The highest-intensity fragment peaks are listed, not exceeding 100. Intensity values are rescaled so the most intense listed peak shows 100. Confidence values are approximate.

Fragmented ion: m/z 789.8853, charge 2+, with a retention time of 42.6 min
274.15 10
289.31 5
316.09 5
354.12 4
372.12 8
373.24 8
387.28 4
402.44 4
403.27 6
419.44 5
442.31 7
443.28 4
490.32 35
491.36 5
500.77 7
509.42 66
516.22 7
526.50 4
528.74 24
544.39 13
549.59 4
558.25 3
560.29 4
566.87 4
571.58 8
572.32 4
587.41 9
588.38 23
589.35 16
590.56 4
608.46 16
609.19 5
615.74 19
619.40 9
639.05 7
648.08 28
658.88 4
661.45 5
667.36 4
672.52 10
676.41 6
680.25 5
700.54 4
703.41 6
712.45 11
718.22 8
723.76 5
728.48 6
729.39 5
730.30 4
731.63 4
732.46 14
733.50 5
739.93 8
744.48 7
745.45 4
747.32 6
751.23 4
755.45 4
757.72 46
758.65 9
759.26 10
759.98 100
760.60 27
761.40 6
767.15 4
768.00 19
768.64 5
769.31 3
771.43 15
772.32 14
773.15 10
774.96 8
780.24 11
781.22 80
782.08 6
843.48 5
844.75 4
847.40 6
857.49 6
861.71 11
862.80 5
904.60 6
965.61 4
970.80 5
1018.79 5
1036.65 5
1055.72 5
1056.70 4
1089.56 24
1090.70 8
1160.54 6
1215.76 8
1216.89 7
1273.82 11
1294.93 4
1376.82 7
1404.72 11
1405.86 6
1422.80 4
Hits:
1. SGTSNDRELEALMR [secure]
Calculated monoisotopic mass: 1577.7468 Da | Precursor error: +5.9 ppm | Protein: Lon protease (lon, A0A1E7YVH2) | Residues: 128-141 | Precursor neutral mass: 1577.756 Da | Residues the ladder does not order: S1-T3, S4-N5
Fragment ions:
781.22 → precursor-H2O^2+
509.42 → y8^2+
490.32 → y4
1089.56 → b10
732.46 → y6
544.39 → b6-H2O
1404.72 → b13
861.71 → y7
1273.82 → b12
619.40 → y5
1090.70 → b10 iso1
1405.86 → b13 iso1
847.40 → b8
1160.54 → b11
491.36 → y4 iso1
733.50 → y6 iso1
843.48 → y7-H2O
862.80 → y7 iso1
566.87 → y9^2+
667.36 → y11^2+

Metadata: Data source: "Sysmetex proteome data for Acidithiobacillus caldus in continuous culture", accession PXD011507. Biological source: Acidithiobacillus caldus. The sample: strain: DSM 8584; genome: GCF_000175575.2; setting: axenic continuous culture, 38 °C; medium: Mackintosh basal salt medium with 5 mM potassium tetrathionate, pH 2.0. Proteolysis was carried out with trypsin. MS/MS on LTQ Orbitrap Elite, fragmentation by CID. Fragment masses are of low resolution, good to about 0.5 m/z.